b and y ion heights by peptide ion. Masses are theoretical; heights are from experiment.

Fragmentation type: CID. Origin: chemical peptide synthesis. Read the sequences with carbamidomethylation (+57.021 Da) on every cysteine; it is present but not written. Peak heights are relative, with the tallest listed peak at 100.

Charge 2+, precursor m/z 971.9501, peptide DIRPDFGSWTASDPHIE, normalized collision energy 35
```
	914.437,"100.0" y16++
	1448.644,"81.5" b13
	898.424,"79.0" b16++
	495.256,"34.9" y4
	841.882,"33.8" b15++
	857.895,"17.4" y15++
	1333.617,"12.3" b12
	768.352,"12.0" y7
	869.400,"11.5" y8
	1246.585,"11.0" b11
	773.352,"9.7" b14++
	744.367,"8.8" b6
	597.299,"8.3" b5
	801.389,"7.9" b7
	724.826,"6.4" b13++
	482.272,"6.2" b4
	1074.500,"5.8" b9
	1346.601,"5.7" y12
	697.315,"5.3" y6
	1142.511,"4.9" y10
	1175.548,"4.7" b10
	610.283,"4.6" y5
	398.203,"3.8" y3
	888.421,"3.8" b8
	1199.533,"3.7" y11
	667.312,"3.7" b12++
	731.318,"3.4" y13++
	600.270,"2.7" y11++
	1055.479,"2.7" y9
	528.243,"2.1" y9++
	1558.681,"1.4" y14
	435.204,"1.2" y8++
	1461.628,"1.2" y13
	588.278,"1.1" b10++
	385.219,"1.0" b3
	1682.756,"1.0" b15
	1545.697,"0.9" b14
	1714.782,"0.6" y15
```

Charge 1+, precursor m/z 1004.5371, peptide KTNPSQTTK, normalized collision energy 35
```
	528.278,"100.0" b5
	876.442,"65.4" y8
	858.432,"36.0" b8
	477.267,"3.1" y4
	661.352,"2.6" y6
	344.193,"1.2" b3
	564.299,"0.6" y5
	775.394,"0.6" y7
	656.336,"0.5" b6
	349.208,"0.2" y3
	441.246,"0.2" b4
	757.384,"0.2" b7
```

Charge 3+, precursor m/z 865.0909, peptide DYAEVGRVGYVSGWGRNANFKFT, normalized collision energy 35
```
	1100.022,"100.0" b20++
	1164.069,"90.6" b21++
	1026.488,"51.7" b19++
	969.466,"21.2" b18++
	1008.514,"10.3" y18++
	1110.521,"9.3" b10
	1058.048,"9.2" y19++
	933.948,"8.2" b17++
	1122.569,"8.1" y20++
	1158.088,"7.7" y21++
	947.458,"7.2" b9
	770.365,"6.6" b14++
	1054.543,"5.7" y9
	1209.590,"5.4" b11
	876.926,"5.3" b16++
	791.368,"4.9" b7
	479.177,"4.2" b4
	1353.643,"3.4" b13
	1297.644,"3.3" y11
	727.377,"3.3" y6
	279.098,"3.2" b2
	395.229,"3.2" y3
	1237.604,"2.9" b22++
	542.297,"2.8" y4
	742.376,"2.8" y13++
	350.135,"2.7" b3
	1296.622,"2.5" b12
	267.134,"2.5" y2
	1384.676,"2.4" y12
	649.325,"2.4" y11++
	841.420,"2.3" y7
	656.340,"2.0" y5
	890.437,"1.9" b8
	997.521,"1.9" y8
	852.418,"1.9" y15++
	1240.622,"1.9" y10
	798.876,"1.8" b15++
	620.815,"1.8" y10++
	605.299,"1.7" b11++
	578.246,"1.4" b5
	823.907,"1.4" y14++
	692.841,"1.3" y12++
	555.764,"1.3" b10++
	677.325,"1.2" b13++
	527.775,"1.1" y9++
	396.188,"0.9" b7++
	648.815,"0.8" b12++
	1239.619,"0.7" y22++
	499.264,"0.7" y8++
	474.233,"0.7" b9++
	364.192,"0.7" y6++
	1539.723,"0.6" b14
	635.267,"0.5" b6
	1483.744,"0.4" y13
	445.722,"0.2" b8++
	421.214,"0.2" y7++
	1596.744,"0.1" b15
	1703.829,"0.1" y15
```

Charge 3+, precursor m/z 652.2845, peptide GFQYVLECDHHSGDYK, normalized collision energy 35
```
	823.339,"100.0" b14++
	811.849,"56.8" y13++
	680.783,"24.3" y11++
	730.317,"23.7" y12++
	875.878,"23.1" y14++
	310.176,"19.2" y2
	624.241,"8.9" y10++
	559.720,"7.1" y9++
	595.287,"5.2" b5
	496.219,"4.1" b4
	333.156,"3.9" b3
	708.372,"3.5" b6
	205.097,"2.0" b2
	422.191,"1.3" y7++
	843.374,"1.2" y7
	837.414,"1.1" b7
	569.257,"1.0" y5
	904.870,"1.0" b15++
	479.704,"0.7" y8++
	693.798,"0.4" b11++
	1118.432,"0.4" y9
	1112.472,"0.4" b9
	706.315,"0.4" y6
	482.225,"0.3" y4
	997.445,"0.3" b8
	737.314,"0.2" b12++
	425.203,"0.2" y3
	958.401,"0.1" y8
	213.105,"0.1" y3++
	353.661,"0.1" y6++
	1249.531,"0.1" b10
	1247.475,"0.1" y10
	765.825,"0.1" b13++
```

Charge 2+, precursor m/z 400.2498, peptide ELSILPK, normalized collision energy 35
```
	357.250,"100.0" y3
	244.166,"28.1" y2
	557.366,"7.9" y5
	279.186,"2.5" y5++
	243.134,"1.8" b2
	470.334,"1.3" y4
	147.113,"0.8" y1
	556.334,"0.5" b5
	330.166,"0.1" b3
	670.450,"0.1" y6
	653.387,"0.1" b6
	443.250,"0.1" b4
```

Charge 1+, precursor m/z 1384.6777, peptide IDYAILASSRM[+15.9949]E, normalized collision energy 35
```
	1156.567,"100.0" y10
	1090.589,"19.6" b10
	1237.625,"7.7" b11
	760.424,"3.1" b7
	689.387,"1.8" b6
	576.303,"1.6" b5
	847.456,"1.2" b8
	922.466,"1.0" y8
	696.298,"0.9" y6
	934.488,"0.8" b9
	1271.594,"0.8" y11
	463.219,"0.7" b4
	993.503,"0.6" y9
	538.229,"0.4" y4
	809.382,"0.4" y7
	451.197,"0.1" y3
	392.182,"0.1" b3
```

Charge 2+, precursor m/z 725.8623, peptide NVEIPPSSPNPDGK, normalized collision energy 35
```
	995.479,"100.0" y10
	456.245,"27.0" b4
	343.161,"23.7" b3
	498.243,"7.8" y10++
	1108.563,"5.5" y11
	1237.606,"4.9" y12
	214.119,"4.6" b2
	619.307,"4.6" y12++
	627.310,"3.7" y6
	898.427,"2.3" y9
	553.298,"1.7" b5
	714.342,"1.6" y7
	824.415,"1.5" b8
	1035.510,"1.3" b10
	1304.612,"1.2" b13
	530.257,"1.1" y5
	416.214,"1.1" y4
	650.351,"0.9" b6
	801.374,"0.7" y8
	737.383,"0.6" b7
	1247.590,"0.5" b12
	921.468,"0.4" b9
	1132.563,"0.2" b11
	401.190,"0.1" y8++
	319.161,"0.1" y3
```